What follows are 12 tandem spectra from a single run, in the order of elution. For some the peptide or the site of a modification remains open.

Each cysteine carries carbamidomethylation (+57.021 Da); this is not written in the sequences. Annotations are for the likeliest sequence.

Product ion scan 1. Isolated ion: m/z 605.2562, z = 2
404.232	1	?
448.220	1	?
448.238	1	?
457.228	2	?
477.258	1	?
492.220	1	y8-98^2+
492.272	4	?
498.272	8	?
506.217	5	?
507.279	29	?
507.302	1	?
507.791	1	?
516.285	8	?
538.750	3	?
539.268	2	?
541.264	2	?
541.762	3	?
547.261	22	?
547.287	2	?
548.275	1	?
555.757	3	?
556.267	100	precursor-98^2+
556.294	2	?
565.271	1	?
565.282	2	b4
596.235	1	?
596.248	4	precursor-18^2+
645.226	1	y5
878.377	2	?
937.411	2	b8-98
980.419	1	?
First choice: KRS[Phospho]ISESS[Phospho]R (uncertain) or KRS[Phospho]ISES[Phospho]SR (outside chance) or KRS[Phospho]IS[Phospho]ESSR (outside chance)
Organism: Homo sapiens

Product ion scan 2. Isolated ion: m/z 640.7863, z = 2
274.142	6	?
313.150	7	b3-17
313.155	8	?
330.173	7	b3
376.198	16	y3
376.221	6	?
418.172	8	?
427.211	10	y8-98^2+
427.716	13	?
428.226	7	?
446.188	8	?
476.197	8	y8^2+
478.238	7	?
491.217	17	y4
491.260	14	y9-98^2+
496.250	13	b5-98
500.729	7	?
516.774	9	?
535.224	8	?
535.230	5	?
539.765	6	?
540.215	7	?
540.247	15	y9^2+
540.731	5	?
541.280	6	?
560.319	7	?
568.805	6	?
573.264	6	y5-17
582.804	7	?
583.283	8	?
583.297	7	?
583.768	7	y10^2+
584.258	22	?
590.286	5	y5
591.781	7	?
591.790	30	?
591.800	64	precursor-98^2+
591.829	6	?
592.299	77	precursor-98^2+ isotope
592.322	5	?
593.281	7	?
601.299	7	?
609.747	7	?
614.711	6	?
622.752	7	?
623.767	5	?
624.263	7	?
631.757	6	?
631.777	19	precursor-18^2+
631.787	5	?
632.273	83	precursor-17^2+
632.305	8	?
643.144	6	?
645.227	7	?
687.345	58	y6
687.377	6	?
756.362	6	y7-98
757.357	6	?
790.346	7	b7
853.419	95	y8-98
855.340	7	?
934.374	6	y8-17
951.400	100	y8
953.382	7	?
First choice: NSKPS[Phospho]PVDSNR (secure)
Formula: C48H82N17O22P; Error: +1.8 ppm; Share of listed intensity explained: 66%; Cleavages seen: 7 of 10; Organism: Homo sapiens

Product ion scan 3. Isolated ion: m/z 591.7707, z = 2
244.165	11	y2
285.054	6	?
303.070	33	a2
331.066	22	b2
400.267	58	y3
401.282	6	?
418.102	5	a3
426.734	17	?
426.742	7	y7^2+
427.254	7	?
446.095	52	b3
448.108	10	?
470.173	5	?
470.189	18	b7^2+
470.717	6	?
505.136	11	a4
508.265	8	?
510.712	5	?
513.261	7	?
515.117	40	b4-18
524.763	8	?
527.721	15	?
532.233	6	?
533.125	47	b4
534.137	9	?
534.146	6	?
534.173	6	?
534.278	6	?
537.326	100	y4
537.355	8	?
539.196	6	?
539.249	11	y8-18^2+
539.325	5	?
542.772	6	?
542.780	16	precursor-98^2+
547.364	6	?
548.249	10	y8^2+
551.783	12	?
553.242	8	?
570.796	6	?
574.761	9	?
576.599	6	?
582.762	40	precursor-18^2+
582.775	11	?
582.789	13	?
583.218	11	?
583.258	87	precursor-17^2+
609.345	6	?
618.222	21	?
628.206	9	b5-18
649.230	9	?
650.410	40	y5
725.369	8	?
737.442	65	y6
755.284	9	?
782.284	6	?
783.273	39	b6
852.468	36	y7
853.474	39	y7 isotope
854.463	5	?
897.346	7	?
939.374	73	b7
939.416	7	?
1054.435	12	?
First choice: SY[Phospho]DSLHRPK (secure)
Formula: C48H76N15O18P; Error: +3.2 ppm; Share of listed intensity explained: 73%; Cleavages seen: 7 of 8; Organism: Homo sapiens

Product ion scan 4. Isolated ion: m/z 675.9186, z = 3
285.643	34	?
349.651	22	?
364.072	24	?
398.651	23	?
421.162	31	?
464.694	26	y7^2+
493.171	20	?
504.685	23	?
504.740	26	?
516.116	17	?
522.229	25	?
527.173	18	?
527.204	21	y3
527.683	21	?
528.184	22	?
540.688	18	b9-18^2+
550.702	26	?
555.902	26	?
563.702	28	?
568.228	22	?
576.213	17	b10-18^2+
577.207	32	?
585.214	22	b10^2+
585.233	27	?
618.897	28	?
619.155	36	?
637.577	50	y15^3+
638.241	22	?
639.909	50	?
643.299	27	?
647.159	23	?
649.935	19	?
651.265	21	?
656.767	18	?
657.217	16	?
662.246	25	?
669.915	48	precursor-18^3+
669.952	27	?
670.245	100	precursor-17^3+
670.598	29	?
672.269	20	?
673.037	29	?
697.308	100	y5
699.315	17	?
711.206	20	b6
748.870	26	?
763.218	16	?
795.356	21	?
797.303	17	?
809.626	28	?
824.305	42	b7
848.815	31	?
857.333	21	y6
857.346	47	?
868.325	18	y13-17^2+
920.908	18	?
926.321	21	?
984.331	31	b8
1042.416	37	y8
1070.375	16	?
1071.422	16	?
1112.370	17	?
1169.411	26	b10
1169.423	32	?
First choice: DGTGHY[Phospho]LCNACGLY[Phospho]HK (probable)
Formula: C79H118N24O31P2S2; Error: +1.4 ppm; Share of listed intensity explained: 34%; Cleavages seen: 8 of 15

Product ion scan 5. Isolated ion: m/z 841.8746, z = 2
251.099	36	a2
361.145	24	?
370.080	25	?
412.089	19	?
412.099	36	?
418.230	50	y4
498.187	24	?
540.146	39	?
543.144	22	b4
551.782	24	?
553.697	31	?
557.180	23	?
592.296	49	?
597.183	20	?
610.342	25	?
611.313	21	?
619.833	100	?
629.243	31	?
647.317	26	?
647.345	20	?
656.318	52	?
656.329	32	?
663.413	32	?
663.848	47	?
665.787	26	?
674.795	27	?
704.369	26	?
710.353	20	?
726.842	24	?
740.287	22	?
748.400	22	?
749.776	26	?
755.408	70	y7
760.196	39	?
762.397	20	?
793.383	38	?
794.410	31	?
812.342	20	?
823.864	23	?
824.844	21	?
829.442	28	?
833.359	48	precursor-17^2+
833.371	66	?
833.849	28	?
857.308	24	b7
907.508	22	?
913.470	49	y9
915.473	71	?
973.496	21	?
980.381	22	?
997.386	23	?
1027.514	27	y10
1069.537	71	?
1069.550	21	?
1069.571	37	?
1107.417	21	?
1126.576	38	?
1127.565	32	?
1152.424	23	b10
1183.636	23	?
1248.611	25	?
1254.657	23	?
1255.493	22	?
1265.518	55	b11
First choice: YDS[Phospho]PINSASHIPSSK (favoured) or Y[Phospho]DSPINSASHIPSSK (outside chance)
Organism: Homo sapiens

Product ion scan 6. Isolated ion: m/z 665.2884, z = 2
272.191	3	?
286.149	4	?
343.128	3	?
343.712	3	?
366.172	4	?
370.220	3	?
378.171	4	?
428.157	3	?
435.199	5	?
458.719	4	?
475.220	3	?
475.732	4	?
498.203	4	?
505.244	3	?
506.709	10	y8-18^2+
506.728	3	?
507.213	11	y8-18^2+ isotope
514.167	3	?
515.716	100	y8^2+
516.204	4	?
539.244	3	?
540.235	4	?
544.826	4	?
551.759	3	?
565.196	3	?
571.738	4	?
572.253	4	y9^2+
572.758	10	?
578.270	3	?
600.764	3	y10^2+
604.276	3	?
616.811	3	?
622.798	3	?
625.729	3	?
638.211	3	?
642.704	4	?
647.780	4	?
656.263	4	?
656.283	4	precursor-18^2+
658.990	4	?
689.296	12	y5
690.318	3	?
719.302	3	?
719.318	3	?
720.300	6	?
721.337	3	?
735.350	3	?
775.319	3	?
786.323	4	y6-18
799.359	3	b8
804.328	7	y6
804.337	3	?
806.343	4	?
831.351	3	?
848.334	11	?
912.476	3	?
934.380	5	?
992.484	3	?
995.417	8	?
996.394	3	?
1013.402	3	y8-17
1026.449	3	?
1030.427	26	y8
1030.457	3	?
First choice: EGLPEDGTLY[Phospho]R (secure)
Formula: C54H85N14O23P; Error: -2.0 ppm; Share of listed intensity explained: 49%; Cleavages seen: 6 of 10; Organism: Homo sapiens

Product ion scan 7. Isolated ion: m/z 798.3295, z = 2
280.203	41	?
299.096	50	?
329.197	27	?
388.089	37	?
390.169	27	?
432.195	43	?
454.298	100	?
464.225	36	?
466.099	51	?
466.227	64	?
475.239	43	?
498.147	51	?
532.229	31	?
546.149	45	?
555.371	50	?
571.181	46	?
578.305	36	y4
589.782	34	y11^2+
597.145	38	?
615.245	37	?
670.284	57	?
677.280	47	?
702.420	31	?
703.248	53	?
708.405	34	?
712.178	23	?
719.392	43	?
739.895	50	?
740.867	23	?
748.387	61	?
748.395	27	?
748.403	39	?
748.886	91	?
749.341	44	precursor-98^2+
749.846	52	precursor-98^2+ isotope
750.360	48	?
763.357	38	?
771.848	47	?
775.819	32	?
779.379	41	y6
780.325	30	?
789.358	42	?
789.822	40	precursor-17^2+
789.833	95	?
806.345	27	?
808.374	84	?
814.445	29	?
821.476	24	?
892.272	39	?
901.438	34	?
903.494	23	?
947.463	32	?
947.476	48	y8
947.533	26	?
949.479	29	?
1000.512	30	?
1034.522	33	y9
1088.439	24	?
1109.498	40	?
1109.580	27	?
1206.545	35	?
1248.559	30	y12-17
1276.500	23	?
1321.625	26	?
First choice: YS[Phospho]SSGSPANSFHFK (uncertain) or YSS[Phospho]SGSPANSFHFK (outside chance)
Organism: Homo sapiens

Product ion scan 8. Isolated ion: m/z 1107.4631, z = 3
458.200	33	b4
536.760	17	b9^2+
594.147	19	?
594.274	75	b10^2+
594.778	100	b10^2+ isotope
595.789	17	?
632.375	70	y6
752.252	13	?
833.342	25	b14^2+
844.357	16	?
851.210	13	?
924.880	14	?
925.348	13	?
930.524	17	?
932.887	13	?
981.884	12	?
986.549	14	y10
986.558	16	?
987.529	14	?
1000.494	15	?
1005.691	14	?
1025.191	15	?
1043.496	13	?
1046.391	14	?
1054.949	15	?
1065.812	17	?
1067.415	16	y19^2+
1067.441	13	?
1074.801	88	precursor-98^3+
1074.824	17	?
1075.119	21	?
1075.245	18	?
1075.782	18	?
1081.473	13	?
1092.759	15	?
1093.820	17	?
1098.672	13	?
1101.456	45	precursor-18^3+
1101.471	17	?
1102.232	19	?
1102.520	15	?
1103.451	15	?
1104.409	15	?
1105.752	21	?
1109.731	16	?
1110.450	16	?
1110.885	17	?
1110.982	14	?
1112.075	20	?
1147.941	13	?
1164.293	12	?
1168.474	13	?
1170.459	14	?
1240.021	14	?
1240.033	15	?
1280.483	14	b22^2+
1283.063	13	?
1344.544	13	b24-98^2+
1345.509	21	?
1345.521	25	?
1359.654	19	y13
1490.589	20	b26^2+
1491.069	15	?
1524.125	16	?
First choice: RADDFPVRDDPS[Phospho]DVT[Phospho]DEDEGPAEPPPPPK (probable)
Formula: C135H204N36O58P2; Error: +2.4 ppm; Share of listed intensity explained: 41%; Cleavages seen: 9 of 28; Organism: Homo sapiens

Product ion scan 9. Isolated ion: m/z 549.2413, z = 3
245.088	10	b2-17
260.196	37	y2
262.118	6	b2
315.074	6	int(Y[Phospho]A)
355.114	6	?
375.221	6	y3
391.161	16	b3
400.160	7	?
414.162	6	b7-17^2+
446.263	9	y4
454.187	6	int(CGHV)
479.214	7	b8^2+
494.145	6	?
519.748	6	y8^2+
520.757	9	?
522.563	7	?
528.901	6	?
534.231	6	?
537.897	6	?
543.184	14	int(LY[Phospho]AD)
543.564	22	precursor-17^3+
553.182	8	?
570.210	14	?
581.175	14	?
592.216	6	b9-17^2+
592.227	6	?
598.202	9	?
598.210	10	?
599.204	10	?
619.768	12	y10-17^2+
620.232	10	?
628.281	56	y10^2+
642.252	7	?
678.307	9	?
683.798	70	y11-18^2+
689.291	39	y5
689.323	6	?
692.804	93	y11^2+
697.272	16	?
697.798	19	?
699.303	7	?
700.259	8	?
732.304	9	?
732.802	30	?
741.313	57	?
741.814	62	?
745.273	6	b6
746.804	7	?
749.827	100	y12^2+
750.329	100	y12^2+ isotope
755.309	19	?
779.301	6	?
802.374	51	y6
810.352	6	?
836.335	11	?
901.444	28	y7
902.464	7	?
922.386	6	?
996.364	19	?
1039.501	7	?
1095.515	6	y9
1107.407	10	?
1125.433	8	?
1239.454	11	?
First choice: FNECGHVLY[Phospho]ADIK (secure)
Formula: C70H105N18O24PS; Error: +0.8 ppm; Share of listed intensity explained: 60%; Cleavages seen: 11 of 12; Organism: Homo sapiens

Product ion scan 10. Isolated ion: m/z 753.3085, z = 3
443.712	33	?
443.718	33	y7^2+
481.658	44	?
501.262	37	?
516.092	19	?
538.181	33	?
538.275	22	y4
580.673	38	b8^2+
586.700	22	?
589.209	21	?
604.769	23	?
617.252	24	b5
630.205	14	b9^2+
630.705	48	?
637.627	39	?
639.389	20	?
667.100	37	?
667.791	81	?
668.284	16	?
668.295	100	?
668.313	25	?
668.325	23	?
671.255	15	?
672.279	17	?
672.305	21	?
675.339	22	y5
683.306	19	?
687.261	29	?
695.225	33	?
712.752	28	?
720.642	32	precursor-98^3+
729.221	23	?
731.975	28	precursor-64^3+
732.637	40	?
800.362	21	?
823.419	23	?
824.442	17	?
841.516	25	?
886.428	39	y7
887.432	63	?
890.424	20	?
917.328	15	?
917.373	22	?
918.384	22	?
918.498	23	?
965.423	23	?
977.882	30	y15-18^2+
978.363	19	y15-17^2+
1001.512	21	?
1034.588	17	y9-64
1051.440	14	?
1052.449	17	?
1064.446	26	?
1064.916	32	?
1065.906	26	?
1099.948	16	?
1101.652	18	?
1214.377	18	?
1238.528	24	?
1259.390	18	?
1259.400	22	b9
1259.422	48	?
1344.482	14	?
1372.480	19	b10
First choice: REDESY[Phospho]GY[Phospho]VLPNHMM[Oxidation]LK (uncertain) or REDESY[Phospho]GY[Phospho]VLPNHM[Oxidation]MLK (uncertain)
Organism: Homo sapiens

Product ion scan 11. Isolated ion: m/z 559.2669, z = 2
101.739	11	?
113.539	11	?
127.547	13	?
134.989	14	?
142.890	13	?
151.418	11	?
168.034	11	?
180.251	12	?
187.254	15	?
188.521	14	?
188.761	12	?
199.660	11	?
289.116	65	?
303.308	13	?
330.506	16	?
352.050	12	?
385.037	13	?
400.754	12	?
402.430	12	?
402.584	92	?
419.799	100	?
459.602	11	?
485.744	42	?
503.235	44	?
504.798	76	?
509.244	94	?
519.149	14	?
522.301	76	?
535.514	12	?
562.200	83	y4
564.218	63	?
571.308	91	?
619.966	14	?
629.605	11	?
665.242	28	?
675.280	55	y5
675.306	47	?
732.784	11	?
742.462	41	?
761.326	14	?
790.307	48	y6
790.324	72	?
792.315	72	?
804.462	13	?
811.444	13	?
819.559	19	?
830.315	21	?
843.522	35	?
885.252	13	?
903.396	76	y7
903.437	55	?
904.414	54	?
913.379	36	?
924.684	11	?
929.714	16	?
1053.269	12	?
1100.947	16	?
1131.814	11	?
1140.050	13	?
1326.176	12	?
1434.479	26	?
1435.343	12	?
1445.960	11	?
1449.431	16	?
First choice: TLLDISGY[Phospho]R (probable)
Formula: C46H77N12O18P; Error: -2.1 ppm; Share of listed intensity explained: 13%; Cleavages seen: 4 of 8; Organism: Homo sapiens

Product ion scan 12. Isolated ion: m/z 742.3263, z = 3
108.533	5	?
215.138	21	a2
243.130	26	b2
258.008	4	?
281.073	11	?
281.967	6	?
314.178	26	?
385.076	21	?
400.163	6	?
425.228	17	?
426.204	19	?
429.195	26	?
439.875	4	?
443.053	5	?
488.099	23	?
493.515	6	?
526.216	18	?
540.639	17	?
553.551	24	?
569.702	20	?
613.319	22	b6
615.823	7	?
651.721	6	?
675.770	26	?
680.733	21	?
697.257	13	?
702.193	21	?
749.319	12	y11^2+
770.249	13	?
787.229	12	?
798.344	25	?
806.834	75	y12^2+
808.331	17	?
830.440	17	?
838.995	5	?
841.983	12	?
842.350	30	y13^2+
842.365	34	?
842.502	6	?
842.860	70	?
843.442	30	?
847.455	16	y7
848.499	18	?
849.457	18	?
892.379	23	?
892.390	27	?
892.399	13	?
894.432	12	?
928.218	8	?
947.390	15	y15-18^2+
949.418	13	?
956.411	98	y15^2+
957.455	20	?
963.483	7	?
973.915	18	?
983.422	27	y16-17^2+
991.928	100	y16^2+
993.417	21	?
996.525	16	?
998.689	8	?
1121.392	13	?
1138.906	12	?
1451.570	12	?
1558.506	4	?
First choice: ELAEVADEY[Phospho]MFSLEENKK (probable)
Formula: C94H146N21O37PS; Error: -3.4 ppm; Share of listed intensity explained: 34%; Cleavages seen: 6 of 17; Organism: Homo sapiens

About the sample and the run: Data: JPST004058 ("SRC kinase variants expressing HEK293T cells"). Source organism: Homo sapiens. HEK293T cells expressing GFP-fused SRC kinase domain variants were compared with GFP-only control cells. Phosphopeptides were enriched and analysed by phosphoproteomics to study the effects of the variants. Sample conditions: strain: HEK293T; material: cell lysate; extract: TiO2 phosphopeptide enrichment. The enzyme used for digestion was trypsin.